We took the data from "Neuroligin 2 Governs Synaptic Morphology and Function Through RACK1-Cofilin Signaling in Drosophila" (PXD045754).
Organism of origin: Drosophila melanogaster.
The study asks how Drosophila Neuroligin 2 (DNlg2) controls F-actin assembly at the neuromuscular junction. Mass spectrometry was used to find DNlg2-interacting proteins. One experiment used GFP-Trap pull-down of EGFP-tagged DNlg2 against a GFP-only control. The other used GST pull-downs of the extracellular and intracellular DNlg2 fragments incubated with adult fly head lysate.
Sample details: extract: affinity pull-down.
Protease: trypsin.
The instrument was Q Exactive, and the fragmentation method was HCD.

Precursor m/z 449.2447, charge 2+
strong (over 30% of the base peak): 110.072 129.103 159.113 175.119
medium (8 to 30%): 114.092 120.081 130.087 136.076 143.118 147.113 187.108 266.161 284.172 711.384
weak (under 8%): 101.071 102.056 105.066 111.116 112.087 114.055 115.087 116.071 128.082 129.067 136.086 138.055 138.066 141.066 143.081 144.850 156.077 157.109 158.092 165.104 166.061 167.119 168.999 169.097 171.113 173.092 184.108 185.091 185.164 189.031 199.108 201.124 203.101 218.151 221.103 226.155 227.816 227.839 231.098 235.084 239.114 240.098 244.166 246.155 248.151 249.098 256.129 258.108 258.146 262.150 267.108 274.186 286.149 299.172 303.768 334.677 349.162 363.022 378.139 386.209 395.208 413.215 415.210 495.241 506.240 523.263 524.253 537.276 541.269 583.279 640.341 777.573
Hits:
#1 SVAVQEHK (confidence 0.99)
Chemical formula: C38H64N12O13
Calculated monoisotopic mass: 896.4716 Da
Precursor error: +3.6 ppm
Bonds covered: 6 of 7
Protein match: Protein unc-13 homolog 4B (stac, Q9VBY8)
Position in protein: 342-349
Organism: Drosophila melanogaster
Neutral mass: 896.475 Da
Residues the ladder does not order: S1-V2
Annotated peaks:
  101.071 immonium Q
  102.056 immonium E
  110.072 immonium H
  129.103 y1-H2O
  130.087 y1-NH3
  143.118 int VA-CO
  147.113 y1
  159.113 a2
  169.097 b2-H2O
  171.113 int VA
  187.108 b2
  239.114 int EH-CO
  240.098 int QE-H2O
  249.098 int EH-H2O
  258.108 int QE
  258.146 b3
  266.161 y2-H2O
  267.108 int EH
  284.172 y2
  299.172 int AVQ
  395.208 y3-H2O
  413.215 y3
  523.263 y4-H2O
  524.253 y4-NH3
  541.269 y4
  640.341 y5
  711.384 y6